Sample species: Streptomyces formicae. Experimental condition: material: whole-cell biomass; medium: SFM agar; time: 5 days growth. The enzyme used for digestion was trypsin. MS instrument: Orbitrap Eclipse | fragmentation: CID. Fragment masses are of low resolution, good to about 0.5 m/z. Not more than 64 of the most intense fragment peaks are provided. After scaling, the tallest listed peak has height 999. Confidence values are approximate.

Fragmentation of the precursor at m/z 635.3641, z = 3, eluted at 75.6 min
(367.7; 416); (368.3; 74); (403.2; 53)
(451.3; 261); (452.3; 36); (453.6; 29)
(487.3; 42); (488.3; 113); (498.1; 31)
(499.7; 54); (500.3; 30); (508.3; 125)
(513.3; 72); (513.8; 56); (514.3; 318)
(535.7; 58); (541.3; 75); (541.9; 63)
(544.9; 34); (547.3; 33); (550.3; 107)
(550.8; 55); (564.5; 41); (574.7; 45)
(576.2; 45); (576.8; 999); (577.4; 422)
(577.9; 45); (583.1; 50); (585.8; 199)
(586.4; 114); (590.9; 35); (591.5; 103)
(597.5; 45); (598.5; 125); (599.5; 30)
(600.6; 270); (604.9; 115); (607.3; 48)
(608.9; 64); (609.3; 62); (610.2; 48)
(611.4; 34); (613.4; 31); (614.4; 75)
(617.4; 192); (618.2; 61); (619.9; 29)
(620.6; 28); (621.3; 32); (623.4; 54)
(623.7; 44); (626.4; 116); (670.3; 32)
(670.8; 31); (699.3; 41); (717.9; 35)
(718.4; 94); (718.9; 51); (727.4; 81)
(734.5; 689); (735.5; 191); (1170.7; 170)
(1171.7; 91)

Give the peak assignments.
{"451.3": "y1", "508.3": "y2", "734.5": "y4", "367.7": "y4^2+", "591.5": "y9^2+", "550.3": "b8^2+", "1170.7": "b9", "585.8": "b9^2+", "727.4": "b12^2+", "576.8": "b9-H2O^2+", "718.4": "b12-H2O^2+", "452.3": "y1 isotope", "735.5": "y4 isotope", "1171.7": "b9 isotope"}

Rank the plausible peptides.
* (+304.21)-VGYVAGFTAPEGK(+304.21), 99%

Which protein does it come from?
Succinate--CoA ligase [ADP-forming] subunit alpha (sucD, A0A291QEC2), residues 235 to 247.

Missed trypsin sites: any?
The peptide contains none.

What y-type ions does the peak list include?
y1, y2, y4 and y9.